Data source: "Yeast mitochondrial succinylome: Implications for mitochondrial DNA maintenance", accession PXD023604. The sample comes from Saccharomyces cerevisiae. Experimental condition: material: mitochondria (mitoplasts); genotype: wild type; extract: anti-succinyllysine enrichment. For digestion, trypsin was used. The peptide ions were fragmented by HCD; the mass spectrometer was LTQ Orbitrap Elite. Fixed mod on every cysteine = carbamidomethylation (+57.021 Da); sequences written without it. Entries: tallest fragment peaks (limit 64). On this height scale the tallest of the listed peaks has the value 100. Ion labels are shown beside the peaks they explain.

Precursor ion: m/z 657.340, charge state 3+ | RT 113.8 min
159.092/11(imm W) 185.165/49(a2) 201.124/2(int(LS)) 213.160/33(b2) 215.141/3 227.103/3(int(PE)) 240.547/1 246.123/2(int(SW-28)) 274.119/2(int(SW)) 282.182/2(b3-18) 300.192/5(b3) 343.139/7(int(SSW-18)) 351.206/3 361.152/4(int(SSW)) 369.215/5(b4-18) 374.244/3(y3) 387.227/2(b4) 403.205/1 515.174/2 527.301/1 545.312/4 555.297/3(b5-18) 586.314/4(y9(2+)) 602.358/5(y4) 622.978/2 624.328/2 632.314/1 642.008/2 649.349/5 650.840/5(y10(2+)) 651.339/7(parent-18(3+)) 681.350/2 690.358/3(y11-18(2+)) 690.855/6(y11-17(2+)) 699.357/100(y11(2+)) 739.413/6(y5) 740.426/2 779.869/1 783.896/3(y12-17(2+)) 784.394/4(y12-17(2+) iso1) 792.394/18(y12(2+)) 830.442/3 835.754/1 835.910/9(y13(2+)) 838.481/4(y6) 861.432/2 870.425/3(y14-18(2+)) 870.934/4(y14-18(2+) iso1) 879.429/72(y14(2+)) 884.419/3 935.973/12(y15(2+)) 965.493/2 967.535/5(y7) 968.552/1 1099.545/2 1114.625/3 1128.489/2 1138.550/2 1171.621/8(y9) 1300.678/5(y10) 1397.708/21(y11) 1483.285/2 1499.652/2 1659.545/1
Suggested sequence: VLSSWPEGFEVHK[Succinyl]NLK
Posterior probability: 95%
Calculated mass: 1968.9945 Da | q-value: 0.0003 | Protein: 2-oxoglutarate dehydrogenase, mitochondrial (KGD1, P20967) | Protein positions: 615-630 | Species: Saccharomyces cerevisiae | Residues whose order the peaks leave open: G8-F9, N14-K16